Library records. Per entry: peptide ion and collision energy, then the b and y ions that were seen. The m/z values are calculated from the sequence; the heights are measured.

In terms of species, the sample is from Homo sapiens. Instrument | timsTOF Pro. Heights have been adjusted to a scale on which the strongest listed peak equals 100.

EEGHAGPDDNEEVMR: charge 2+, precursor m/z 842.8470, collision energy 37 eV
<pre>
1) mz[306.159]=100 = y2
2) mz[453.173]=44 = b4
3) mz[524.210]=93 = b5
4) mz[534.270]=14 = y4
5) mz[777.356]=36 = y6
6) mz[908.338]=13 = b9
7) mz[1007.410]=45 = y8
8) mz[1104.463]=95 = y9
9) mz[1232.521]=26 = y11
</pre>

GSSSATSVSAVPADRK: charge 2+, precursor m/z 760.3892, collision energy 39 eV
<pre>
1) mz[232.093]=19 = b3
2) mz[303.214]=26 = y2
3) mz[390.162]=24 = b5
4) mz[418.241]=11 = y3
5) mz[489.278]=9 = y4
6) mz[491.210]=24 = b6
7) mz[578.242]=19 = b7
8) mz[586.331]=100 = y5
9) mz[677.310]=14 = b8
10) mz[685.399]=34 = y6
11) mz[756.436]=40 = y7
12) mz[835.379]=27 = b10
13) mz[843.468]=37 = y8
14) mz[934.448]=4 = b11
15) mz[942.537]=9 = y9
16) mz[1029.569]=20 = y10
17) mz[1130.616]=12 = y11
18) mz[1201.654]=23 = y12
19) mz[1217.564]=9 = b14
</pre>

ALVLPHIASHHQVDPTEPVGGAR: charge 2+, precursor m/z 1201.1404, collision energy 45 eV
<pre>
1) mz[556.320]=100 = y6
2) mz[631.393]=12 = b6
3) mz[786.410]=24 = y8
4) mz[883.463]=70 = y9
5) mz[902.546]=64 = b9
6) mz[1176.664]=37 = b11
7) mz[1403.791]=11 = b13
8) mz[1518.818]=33 = b14
</pre>

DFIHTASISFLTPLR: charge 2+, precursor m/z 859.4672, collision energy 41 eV
<pre>
1) mz[263.103]=82 = b2
2) mz[385.256]=30 = y3
3) mz[486.303]=72 = y4
4) mz[513.246]=39 = b4
5) mz[599.388]=71 = y5
6) mz[614.293]=48 = b5
7) mz[685.330]=100 = b6
8) mz[772.362]=52 = b7
9) mz[833.488]=22 = y7
10) mz[1033.604]=37 = y9
11) mz[1205.689]=27 = y11
12) mz[1543.816]=34 = b14
</pre>

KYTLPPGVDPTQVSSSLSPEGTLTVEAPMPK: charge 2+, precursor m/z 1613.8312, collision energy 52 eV
<pre>
1) mz[472.259]=27 = y4
2) mz[543.296]=100 = y5
3) mz[603.350]=32 = b5
4) mz[856.493]=13 = b8
5) mz[971.520]=25 = b9
6) mz[1143.608]=13 = y11
7) mz[1396.747]=44 = b13
</pre>

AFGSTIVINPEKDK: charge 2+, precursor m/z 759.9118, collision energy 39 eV
<pre>
1) mz[219.113]=18 = b2
2) mz[262.140]=62 = y2
3) mz[276.134]=18 = b3
4) mz[363.166]=32 = b4
5) mz[390.235]=61 = y3
6) mz[464.214]=16 = b5
7) mz[519.277]=43 = y4
8) mz[577.298]=41 = b6
9) mz[616.330]=57 = y5
10) mz[676.366]=14 = b7
11) mz[730.373]=78 = y6
12) mz[789.451]=27 = b8
13) mz[843.457]=100 = y7
14) mz[903.493]=7 = b9
15) mz[942.525]=47 = y8
16) mz[1055.609]=36 = y9
17) mz[1156.657]=8 = y10
18) mz[1243.689]=21 = y11
19) mz[1300.711]=16 = y12
20) mz[1372.711]=19 = b13
</pre>

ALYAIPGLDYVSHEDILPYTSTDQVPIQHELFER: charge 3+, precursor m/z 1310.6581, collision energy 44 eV
<pre>
1) mz[348.192]=19 = b3
2) mz[419.229]=85 = b4
3) mz[479.741]=48 = y7^2
4) mz[532.313]=85 = b5
5) mz[564.314]=100 = y4
6) mz[634.343]=85 = y10^2
7) mz[693.357]=75 = y5
8) mz[958.474]=19 = y7
9) mz[1030.508]=81 = y17^2
10) mz[1168.611]=75 = y9
11) mz[1268.118]=40 = b23^2
12) mz[1377.672]=42 = y23^2
</pre>

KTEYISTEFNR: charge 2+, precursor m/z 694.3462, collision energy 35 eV
<pre>
1) mz[359.193]=34 = b3
2) mz[436.230]=34 = y3
3) mz[635.340]=35 = b5
4) mz[666.321]=8 = y5
5) mz[753.353]=100 = y6
6) mz[823.420]=26 = b7
7) mz[866.437]=13 = y7
8) mz[1029.500]=18 = y8
9) mz[1158.543]=6 = y9
10) mz[1259.590]=7 = y10
</pre>

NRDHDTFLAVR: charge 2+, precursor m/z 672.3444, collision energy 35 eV
<pre>
1) mz[271.151]=87 = b2
2) mz[274.187]=43 = y2
3) mz[386.178]=40 = b3
4) mz[458.309]=27 = y4
5) mz[523.237]=31 = b4
6) mz[638.264]=75 = b5
7) mz[706.425]=100 = y6
8) mz[739.312]=14 = b6
9) mz[821.452]=31 = y7
10) mz[886.380]=25 = b7
11) mz[958.510]=25 = y8
12) mz[999.464]=7 = b8
13) mz[1070.501]=9 = b9
14) mz[1073.537]=21 = y9
15) mz[1169.570]=26 = b10
</pre>

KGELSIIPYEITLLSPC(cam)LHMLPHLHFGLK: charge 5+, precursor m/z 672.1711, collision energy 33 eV
<pre>
1) mz[315.166]=8 = b3
2) mz[317.218]=4 = y3
3) mz[419.755]=19 = b8^2
4) mz[426.248]=18 = y7^2
5) mz[428.250]=17 = b4
6) mz[464.287]=19 = y4
7) mz[474.774]=37 = y8^2
8) mz[515.282]=8 = b5
9) mz[565.808]=16 = b10^2
10) mz[601.346]=51 = y5
11) mz[628.366]=26 = b6
12) mz[665.366]=21 = y11^2
13) mz[672.874]=26 = b12^2
14) mz[714.430]=17 = y6
15) mz[721.908]=22 = y12^2
16) mz[729.416]=4 = b13^2
17) mz[741.451]=100 = b7
18) mz[801.923]=14 = y13^2
19) mz[829.474]=14 = b15^2
20) mz[850.450]=28 = y14^2
21) mz[851.489]=14 = y7
22) mz[893.966]=19 = y15^2
23) mz[948.541]=13 = y8
24) mz[950.508]=20 = y16^2
25) mz[1001.567]=21 = b9
26) mz[1007.050]=4 = y17^2
27) mz[1014.558]=7 = b18^2
28) mz[1057.574]=26 = y18^2
29) mz[1061.625]=3 = y9
30) mz[1114.116]=3 = y19^2
31) mz[1130.609]=9 = b10
32) mz[1192.666]=8 = y10
33) mz[1243.693]=7 = b11
34) mz[1329.725]=9 = y11
</pre>